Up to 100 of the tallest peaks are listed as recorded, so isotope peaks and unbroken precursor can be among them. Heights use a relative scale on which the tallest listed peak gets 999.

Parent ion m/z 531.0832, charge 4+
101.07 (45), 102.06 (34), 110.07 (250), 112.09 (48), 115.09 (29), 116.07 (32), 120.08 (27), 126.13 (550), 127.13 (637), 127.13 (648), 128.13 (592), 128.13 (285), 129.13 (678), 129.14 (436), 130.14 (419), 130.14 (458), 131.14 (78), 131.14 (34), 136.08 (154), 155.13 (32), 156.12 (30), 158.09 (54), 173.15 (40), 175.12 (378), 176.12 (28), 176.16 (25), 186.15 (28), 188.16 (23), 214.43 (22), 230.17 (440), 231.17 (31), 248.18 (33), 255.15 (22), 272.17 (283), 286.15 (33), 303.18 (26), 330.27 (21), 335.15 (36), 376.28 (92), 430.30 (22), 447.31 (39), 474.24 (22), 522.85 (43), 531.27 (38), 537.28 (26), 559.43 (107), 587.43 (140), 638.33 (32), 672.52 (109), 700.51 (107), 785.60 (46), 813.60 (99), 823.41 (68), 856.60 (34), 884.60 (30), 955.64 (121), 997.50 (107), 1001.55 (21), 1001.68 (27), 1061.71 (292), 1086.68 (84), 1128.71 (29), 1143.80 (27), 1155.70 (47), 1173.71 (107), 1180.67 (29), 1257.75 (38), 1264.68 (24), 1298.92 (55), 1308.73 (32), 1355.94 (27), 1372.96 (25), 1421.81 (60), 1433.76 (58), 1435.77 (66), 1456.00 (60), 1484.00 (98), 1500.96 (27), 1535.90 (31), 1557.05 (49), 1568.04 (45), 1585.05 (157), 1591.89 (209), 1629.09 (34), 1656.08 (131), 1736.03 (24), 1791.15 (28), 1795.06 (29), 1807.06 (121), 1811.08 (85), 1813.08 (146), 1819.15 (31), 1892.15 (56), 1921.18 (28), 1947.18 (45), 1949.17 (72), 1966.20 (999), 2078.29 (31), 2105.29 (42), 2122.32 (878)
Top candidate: [TMT6plex]-K[TMT6plex]ILQK[TMT6plex]GQTAYQR (almost certain)
Modifications: a TMT 6/10/11-plex tag on the N-terminus, a TMT 6/10/11-plex tag on K1 and a TMT 6/10/11-plex tag on K5
Molecular formula: C87[13C]12H168N23[15N]3O24
Mass error: -0.1 ppm
Matched intensity: 59%
Backbone bonds with an ion: 11 of 11
Measured neutral mass: 2120.304 Da
Peak labels:
175.12  y1
303.18  y2
537.28  y4
638.33  y5
823.41  y7
1180.67  y8
1308.73  y9
1421.81  y10
587.43  b1
700.51  b2
813.60  b3
1298.92  b5
1355.94  b6
1484.00  b7
1585.05  b8
1656.08  b9
1819.15  b10
158.09  y1-NH3
286.15  y2-NH3
559.43  a1
672.52  a2
785.60  a3
1456.00  a7
1557.05  a8
1791.15  a10
101.07  Q immonium
112.09  R-NH3 immonium
136.08  Y immonium
230.17  tag ion
126.13  reporter
127.13  reporter
127.13  reporter
128.13  reporter
128.13  reporter
129.13  reporter
129.14  reporter
130.14  reporter
130.14  reporter
131.14  reporter
131.14  reporter
176.12  y1 iso1
231.17  tag ion iso1

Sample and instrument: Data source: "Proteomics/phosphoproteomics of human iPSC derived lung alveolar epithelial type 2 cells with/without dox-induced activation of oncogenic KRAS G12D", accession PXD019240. The material is from Homo sapiens. Conditions of this sample: strain: iPSC line with NKX2-1 GFP and SFTPC tdTomato reporters; material: iPSC-derived alveolar epithelial type 2 cells; genotype: doxycycline-inducible KRAS G12D in AAVS1; extract: whole proteome; tmt mix: doxycycline vs vehicle. Cleaved with trypsin. What were the spectra measured on? Q Exactive HF-X. Processing: isotope clusters collapsed and converted to charge 1; other peaks left as measured.